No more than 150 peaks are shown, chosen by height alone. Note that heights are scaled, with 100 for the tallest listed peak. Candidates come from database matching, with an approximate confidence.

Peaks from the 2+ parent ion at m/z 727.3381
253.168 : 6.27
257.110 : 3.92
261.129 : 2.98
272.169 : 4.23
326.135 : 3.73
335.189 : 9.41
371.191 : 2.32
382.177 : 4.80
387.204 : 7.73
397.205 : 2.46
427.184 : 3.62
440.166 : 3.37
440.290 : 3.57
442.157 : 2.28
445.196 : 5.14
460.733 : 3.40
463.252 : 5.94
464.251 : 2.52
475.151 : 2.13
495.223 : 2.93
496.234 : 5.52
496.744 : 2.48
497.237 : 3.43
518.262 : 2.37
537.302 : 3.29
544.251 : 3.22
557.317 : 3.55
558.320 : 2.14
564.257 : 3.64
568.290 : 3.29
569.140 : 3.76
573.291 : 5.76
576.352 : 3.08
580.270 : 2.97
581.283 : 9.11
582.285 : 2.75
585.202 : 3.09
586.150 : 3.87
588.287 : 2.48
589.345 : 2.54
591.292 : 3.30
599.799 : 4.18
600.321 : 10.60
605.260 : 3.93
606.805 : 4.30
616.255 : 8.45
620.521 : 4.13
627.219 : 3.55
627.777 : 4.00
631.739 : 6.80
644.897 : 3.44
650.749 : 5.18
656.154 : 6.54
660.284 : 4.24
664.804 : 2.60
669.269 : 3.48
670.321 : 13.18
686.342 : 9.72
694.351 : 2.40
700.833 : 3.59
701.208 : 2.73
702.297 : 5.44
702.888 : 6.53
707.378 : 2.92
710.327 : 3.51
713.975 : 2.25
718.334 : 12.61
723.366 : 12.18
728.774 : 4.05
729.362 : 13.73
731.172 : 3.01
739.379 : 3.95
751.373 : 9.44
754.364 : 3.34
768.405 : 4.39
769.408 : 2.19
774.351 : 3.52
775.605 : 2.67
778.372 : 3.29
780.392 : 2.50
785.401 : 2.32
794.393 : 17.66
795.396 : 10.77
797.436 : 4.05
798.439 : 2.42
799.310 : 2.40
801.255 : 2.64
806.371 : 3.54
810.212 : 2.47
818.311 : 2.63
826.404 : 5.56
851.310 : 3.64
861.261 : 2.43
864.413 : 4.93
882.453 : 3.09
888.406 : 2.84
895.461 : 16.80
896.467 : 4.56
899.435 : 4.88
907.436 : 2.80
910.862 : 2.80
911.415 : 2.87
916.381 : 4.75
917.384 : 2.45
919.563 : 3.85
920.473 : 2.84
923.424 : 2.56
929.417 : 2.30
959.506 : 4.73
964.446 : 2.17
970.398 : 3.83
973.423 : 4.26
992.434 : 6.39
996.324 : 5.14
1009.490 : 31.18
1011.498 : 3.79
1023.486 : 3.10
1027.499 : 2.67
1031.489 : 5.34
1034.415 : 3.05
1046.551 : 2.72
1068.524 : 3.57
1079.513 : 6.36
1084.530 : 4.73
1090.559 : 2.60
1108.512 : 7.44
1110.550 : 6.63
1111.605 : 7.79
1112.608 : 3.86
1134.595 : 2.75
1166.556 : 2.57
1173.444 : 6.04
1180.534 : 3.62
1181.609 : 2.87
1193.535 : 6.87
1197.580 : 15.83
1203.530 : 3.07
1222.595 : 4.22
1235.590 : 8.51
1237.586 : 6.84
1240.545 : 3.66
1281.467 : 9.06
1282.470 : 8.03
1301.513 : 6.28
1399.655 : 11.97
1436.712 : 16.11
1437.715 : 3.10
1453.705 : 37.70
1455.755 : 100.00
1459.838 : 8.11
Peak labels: [(335.189, "y3+ +TSK"), (463.252, "y4+ +Q"), (723.366, "y6+ +M(ox)I"), (794.393, "y7+ +A"), (895.461, "y8+ +T"), (1009.490, "y9+ +N"), (1110.550, "y10+ +T"), (1197.580, "y11+ +S"), (257.110, "b2+ +(fo)-EV"), (445.196, "b4+ +ST"), (660.284, "b6+ +NT"), (496.744, "y9-NH3++"), (1046.551, "y10-CH4SO+"), (1180.534, "y11-NH3+"), (326.135, "b3-H2O+"), (427.184, "b4-H2O+"), (973.423, "b9-H2O+"), (1203.530, "b11-NH3+"), (718.334, "precursor-H2O++"), (464.251, "y4+ isotope"), (795.396, "y7+ isotope"), (896.467, "y8+ isotope")]
First choice: (fo)-EVSTNTAM(ox)IQTSK [strong]
Modifications: formylation on the N-terminus and oxidation on M8; Molecular formula: C58H100N16O25S; Precursor mass error: -10.3 ppm; Source protein: Keratin, type I cytoskeletal 13 (KRT13, P13646); Protein positions: 306-318; Organism: Homo sapiens

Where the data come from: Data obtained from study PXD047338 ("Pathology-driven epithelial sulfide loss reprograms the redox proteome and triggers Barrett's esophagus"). Material from Homo sapiens was analysed. The sample was digested using trypsin. Instrument | timsTOF Pro 2.